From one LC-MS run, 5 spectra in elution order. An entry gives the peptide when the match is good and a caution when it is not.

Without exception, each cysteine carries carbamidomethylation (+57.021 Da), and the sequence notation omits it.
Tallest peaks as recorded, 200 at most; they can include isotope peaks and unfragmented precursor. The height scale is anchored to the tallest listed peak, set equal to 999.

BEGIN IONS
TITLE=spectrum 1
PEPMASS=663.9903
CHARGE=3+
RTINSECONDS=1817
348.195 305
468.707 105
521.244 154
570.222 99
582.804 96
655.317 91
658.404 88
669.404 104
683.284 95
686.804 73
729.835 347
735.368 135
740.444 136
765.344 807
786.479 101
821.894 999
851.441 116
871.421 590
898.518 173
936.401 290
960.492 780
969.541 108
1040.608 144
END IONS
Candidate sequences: {"TFVIASNCHPQTIDVCK": "probable, 90%"}
Fragment ions: y4 (521.244) | y6 (735.368) | y8 (960.492) | y12^2+ (729.835) | y13^2+ (765.344) | y14^2+ (821.894) | y15^2+ (871.421) | b3 (348.195)

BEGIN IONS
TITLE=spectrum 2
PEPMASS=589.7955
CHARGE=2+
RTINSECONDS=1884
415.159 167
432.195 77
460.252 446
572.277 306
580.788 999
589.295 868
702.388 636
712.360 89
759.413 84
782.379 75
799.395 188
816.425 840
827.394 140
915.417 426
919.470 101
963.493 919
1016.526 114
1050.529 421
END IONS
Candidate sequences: {"QSFNLEVDAR": "confident, 99%"}
Fragment ions: y4 (460.252) | y6 (702.388) | y7 (816.425) | y8 (963.493) | y9 (1050.529) | y7-NH3 (799.395) | b5-H2O (572.277) | b8-H2O (915.417) | parent-H2O^2+ (580.788)

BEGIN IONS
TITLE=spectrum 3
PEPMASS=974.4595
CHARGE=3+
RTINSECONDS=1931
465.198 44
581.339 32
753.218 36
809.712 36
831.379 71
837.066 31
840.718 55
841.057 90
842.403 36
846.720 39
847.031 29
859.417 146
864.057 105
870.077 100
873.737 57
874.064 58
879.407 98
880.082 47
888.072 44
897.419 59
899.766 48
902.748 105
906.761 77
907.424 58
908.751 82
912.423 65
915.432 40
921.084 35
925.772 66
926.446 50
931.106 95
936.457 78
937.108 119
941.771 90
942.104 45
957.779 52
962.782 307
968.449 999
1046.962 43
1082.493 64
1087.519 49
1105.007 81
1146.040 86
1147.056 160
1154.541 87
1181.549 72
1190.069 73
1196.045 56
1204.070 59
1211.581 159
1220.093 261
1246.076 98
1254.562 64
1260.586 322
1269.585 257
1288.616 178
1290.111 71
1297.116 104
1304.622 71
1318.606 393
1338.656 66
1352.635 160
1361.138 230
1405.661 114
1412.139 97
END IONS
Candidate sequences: no peptide assigned

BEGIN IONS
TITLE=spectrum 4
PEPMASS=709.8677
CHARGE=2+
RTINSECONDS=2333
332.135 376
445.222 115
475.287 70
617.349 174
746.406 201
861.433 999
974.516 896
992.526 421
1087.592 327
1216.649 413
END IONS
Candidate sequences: {"AMELIDELEVTR": "probable, 90%"}
Fragment ions: y6 (746.406) | y7 (861.433) | y8 (974.516) | y9 (1087.592) | y10 (1216.649)

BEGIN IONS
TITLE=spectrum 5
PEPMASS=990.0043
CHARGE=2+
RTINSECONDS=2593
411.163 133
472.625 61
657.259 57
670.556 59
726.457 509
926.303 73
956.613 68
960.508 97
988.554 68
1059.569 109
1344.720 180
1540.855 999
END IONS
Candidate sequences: {"SM[Oxidation]GFPVDGLAFDPELVIR": "possible, 60%", "another sequence or form": "possible, 40%"}
Fragment ions: y6 (726.457) | y9 (1059.569) | y12 (1344.720) | y14 (1540.855)

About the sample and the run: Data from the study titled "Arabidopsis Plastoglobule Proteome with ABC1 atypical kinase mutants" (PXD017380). Sample: Arabidopsis thaliana. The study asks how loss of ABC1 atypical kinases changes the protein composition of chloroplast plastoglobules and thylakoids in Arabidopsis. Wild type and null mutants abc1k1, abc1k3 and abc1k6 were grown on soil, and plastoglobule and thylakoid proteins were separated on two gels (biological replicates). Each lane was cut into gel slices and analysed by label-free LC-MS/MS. Sample conditions: strain: Col-0; time: 2.5 weeks growth; medium: soil, 16 hour photoperiod. Cleaved with trypsin. Mass spectrometer used: Q Exactive.